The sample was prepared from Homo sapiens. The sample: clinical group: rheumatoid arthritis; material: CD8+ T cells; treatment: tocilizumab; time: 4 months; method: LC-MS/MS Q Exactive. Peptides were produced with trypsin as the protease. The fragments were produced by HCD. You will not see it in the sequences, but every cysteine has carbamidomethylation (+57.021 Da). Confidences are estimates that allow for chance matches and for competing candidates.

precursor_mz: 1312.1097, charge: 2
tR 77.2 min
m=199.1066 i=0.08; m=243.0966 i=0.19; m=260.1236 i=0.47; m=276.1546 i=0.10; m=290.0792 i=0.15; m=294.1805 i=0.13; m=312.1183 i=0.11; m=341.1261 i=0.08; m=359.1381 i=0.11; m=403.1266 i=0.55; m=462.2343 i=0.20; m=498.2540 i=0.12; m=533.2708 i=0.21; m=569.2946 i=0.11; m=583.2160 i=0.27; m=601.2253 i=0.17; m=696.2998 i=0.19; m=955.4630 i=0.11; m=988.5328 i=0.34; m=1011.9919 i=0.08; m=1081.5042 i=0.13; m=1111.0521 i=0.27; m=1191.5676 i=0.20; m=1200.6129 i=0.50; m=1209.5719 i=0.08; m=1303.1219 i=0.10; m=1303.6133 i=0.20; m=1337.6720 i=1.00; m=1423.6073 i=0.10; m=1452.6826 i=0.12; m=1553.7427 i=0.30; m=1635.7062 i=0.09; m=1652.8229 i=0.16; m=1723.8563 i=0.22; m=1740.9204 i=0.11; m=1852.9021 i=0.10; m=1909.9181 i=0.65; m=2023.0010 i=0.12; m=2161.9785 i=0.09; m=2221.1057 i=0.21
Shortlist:
* [Acetyl]-AECPTLGEAVTDHPDRLWAWEK [almost certain, 99%]
Molecular formula: C116H171N31O37S
Explained intensity: 87%
Bond coverage: 15 of 21
Taxon: Homo sapiens
Peak assignments: 199.1066 is internal PT, 243.0966 is b2, 276.1546 is y2, 290.0792 is internal EC, 341.1261 is internal CPT-H2O, 359.1381 is internal CPT, 403.1266 is b3, 462.2343 is y3, 498.2540 is internal PTLGE, 533.2708 is y4, 569.2946 is internal PTLGEA, 583.2160 is b5-H2O, 601.2253 is b5, 696.2998 is b6-H2O, 955.4630 is y16(2+), 988.5328 is y7, 1011.9919 is y17(2+), 1081.5042 is b19(2+), 1111.0521 is y19(2+), 1200.6129 is y9, 1303.1219 is prec-H2O(2+), 1303.6133 is prec-NH3(2+), 1337.6720 is y10, 1423.6073 is b13, 1452.6826 is y11, 1553.7427 is y12, 1635.7062 is b15, 1652.8229 is y13, 1723.8563 is y14, 1852.9021 is y15, 1909.9181 is y16, 2023.0010 is y17, 2161.9785 is b19, 2221.1057 is y19